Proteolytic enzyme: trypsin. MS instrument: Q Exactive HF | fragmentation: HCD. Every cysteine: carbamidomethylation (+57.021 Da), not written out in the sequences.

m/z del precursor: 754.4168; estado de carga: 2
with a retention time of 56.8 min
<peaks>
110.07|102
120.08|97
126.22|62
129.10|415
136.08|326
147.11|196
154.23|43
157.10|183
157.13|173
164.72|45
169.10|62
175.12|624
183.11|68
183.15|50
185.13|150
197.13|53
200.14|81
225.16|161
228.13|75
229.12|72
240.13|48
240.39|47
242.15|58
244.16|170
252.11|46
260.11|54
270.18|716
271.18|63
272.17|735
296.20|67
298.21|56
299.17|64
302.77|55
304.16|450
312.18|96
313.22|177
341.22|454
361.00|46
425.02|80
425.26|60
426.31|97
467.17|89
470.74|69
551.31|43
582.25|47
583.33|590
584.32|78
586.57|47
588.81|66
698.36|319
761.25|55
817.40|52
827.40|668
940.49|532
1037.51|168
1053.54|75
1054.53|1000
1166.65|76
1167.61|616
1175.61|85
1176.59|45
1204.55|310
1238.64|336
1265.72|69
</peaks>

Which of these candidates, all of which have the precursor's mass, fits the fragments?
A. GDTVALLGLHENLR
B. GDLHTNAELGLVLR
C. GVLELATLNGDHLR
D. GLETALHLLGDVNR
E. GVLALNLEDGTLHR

E

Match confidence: 99%
Matched peaks: 110.07: imm H; 129.10: a2; 157.10: b2; 157.13: internal LA-CO; 175.12: y1; 185.13: internal LA; 200.14: internal LN-CO; 228.13: internal LN; 270.18: b3; 298.21: internal LAL; 299.17: internal ALN; 312.18: y2; 313.22: a4; 341.22: b4; 425.26: y3; 470.74: y8(2+); 551.31: b6-NH3; 583.33: y5; 698.36: y6; 827.40: y7; 940.49: y8; 1037.51: y9-NH3; 1054.53: y9; 1167.61: y10; 1238.64: y11